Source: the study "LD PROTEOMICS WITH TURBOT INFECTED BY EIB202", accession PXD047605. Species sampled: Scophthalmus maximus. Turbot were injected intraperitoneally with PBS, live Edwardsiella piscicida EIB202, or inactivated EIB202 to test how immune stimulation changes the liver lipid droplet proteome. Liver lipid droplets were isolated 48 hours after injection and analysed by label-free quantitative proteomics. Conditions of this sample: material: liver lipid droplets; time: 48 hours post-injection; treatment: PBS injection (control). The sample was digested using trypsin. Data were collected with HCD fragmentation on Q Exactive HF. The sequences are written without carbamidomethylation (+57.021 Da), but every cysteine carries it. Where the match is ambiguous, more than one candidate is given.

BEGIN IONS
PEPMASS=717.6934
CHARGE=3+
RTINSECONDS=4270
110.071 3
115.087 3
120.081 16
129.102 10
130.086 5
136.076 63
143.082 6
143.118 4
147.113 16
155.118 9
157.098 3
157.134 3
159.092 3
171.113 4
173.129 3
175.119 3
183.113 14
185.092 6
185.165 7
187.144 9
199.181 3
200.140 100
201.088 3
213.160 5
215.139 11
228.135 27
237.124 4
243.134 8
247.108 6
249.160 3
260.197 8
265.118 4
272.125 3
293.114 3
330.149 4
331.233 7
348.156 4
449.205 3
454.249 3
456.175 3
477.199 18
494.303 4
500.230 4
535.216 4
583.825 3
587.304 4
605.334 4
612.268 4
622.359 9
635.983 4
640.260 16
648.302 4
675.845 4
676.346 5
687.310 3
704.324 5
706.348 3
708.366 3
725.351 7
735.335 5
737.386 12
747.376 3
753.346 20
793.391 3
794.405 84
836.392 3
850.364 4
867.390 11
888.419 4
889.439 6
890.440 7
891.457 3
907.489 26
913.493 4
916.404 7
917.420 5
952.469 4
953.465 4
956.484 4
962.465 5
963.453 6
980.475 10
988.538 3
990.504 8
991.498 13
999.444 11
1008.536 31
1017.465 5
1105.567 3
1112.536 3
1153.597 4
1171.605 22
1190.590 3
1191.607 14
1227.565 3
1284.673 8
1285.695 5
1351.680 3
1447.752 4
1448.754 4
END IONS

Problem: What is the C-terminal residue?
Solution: K (lysine).

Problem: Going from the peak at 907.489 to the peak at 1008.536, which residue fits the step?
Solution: They sit 101.047 apart, and that matches threonine (T) (residue mass 101.048).

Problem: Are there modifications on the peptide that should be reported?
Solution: No reportable modification.

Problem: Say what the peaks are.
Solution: 147.11 is y1+ +K | 260.20 is y2+ +L | 331.23 is y3+ +A | 494.30 is y4+ +Y | 622.36 is y5+ +Q | 737.39 is y6+ +D | 794.41 is y7+ +G | 907.49 is y8+ +L | 454.25 is y8++ | 1008.54 is y9+ +T | 1171.61 is y10+ +Y | 1284.67 is y11+ +L | 1447.75 is y12+ +Y | 962.47 is y16++ | 228.14 is b2+ +NL | 704.32 is b6+ | 867.39 is b7+ +Y | 980.48 is b8+ +L | 129.10 is y1-H2O+ | 130.09 is y1-NH3+ | 605.33 is y5-NH3+ | 1153.60 is y10-H2O+ | 953.47 is y16-H2O++ | 850.36 is b7-NH3+ | 963.45 is b8-NH3+ | 1227.57 is b10-NH3+ | 200.14 is a2+ | 143.12 is internal-LG-CO | 157.10 is internal-PS-CO | 171.11 is internal-LG | 185.09 is internal-PS | 187.14 is internal-TL-CO | 215.14 is internal-TL | 237.12 is internal-YT-CO | 247.11 is internal-YT-H2O | 265.12 is internal-YT | 293.11 is internal-YE | 348.16 is internal-PSY | 456.18 is internal-YEY | 477.20 is internal-PSYE | 640.26 is internal-PSYEY | 753.35 is internal-PSYEYL | 136.08 is immonium Y | 1448.75 is y12+ isotope

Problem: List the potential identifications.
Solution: NLPSYEYLYTLGDQYALK [secure, 99%]